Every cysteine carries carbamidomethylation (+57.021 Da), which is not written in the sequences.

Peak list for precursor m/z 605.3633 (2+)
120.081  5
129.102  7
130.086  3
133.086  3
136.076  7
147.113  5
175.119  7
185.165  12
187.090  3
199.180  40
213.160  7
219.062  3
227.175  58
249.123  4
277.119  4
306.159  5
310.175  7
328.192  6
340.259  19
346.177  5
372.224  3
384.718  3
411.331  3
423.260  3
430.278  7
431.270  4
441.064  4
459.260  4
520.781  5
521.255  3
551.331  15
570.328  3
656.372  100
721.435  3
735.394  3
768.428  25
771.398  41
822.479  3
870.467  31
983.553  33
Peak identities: y1 +R = 175.119; y4 +GVV = 430.278; y6 +PE = 656.372; y7 +D = 771.398; y8 +V = 870.467; y9 +L = 983.553; b2 +LL = 227.175; b3 +L = 340.259; a2 = 199.180; LV-CO internal = 185.165; LV internal = 213.160
Peptide call: LLLVDPEGVVR - confident
Modified residues: none; Elemental formula: C55H96N14O16; Calculated mass: 1208.7129 Da; Precursor error: -0.7 ppm; Share of listed intensity explained: 70%; Cleavages seen: 6 of 10

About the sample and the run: The specimen is from Homo sapiens. Fragmentation = HCD.